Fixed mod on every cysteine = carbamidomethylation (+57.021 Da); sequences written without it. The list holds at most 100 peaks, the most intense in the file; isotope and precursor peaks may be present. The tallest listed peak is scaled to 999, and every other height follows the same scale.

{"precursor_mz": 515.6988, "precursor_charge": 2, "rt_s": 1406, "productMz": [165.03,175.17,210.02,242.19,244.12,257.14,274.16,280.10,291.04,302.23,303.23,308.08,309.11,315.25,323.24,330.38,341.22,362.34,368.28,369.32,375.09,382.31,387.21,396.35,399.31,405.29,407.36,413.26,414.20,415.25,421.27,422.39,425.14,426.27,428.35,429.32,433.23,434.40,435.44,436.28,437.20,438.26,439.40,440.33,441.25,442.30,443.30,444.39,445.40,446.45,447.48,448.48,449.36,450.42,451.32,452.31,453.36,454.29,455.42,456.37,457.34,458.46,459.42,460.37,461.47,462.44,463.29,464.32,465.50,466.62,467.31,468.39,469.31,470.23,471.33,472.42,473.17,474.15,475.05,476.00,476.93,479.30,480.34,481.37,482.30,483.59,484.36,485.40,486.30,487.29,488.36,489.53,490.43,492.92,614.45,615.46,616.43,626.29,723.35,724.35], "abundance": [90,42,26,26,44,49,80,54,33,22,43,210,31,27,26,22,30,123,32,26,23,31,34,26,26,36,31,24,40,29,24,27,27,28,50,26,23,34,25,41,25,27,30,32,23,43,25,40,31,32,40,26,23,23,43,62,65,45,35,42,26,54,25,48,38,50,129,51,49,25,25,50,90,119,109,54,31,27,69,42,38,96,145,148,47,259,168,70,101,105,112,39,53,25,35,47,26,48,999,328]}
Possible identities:
* M(+15.99)CPYCQR (99%)
Mods: oxidation on M1
Theoretical neutral mass: 1029.3830 Da
Precursor mass error: +0.0 ppm
Bonds covered: 5 of 6
Order not fixed by the main ion series: M1-C2
What each peak is: y1+ = 175.17 | a2+ = 280.10 | y2+ = 303.23 | b2+ = 308.08 | y5++ = 362.34 | y3+ = 463.29 | y3+ isotope = 464.32 | y4+ = 626.29 | y5+ = 723.35 | y5+ isotope = 724.35

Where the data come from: Organism of origin: Trypanosoma cruzi Dm28c. Recorded for this sample: strain: Dm28c; genotype: wild type. The protease used was trypsin. Run on LTQ Orbitrap XL ETD. Fragments were measured at unit resolution, so match them within 0.5 m/z.